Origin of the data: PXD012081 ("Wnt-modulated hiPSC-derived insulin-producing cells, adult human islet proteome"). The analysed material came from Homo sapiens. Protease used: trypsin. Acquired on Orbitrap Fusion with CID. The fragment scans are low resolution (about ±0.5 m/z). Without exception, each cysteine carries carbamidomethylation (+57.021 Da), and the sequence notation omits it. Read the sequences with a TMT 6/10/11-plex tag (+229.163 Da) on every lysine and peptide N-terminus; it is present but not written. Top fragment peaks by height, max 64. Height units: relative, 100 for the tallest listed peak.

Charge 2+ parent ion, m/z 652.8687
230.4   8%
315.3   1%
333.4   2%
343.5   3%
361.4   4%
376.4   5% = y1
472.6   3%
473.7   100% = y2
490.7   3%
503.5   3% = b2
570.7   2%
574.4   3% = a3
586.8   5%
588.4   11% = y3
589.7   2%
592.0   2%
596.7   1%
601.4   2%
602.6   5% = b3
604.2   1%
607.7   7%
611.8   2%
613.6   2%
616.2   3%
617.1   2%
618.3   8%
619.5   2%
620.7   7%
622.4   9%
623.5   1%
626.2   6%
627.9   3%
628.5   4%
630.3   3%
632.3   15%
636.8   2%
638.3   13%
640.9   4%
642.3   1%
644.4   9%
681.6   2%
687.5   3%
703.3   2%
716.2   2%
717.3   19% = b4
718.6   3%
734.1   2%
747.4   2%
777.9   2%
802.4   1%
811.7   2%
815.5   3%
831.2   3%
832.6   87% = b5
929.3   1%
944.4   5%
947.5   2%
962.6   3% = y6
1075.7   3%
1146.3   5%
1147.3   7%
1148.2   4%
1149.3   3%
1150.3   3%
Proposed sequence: LCVDDPK
P(correct): 99%
Modified residues: only the fixed ones; Calculated monoisotopic mass: 1303.7212 Da; Share of listed intensity explained: 54%; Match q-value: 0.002; Protein match: Plexin-A1 (PLXNA1, Q9UIW2); Location: 285-291; Protein's organism: Homo sapiens; Neutral mass: 1303.723 Da; Stretches of unproven order: none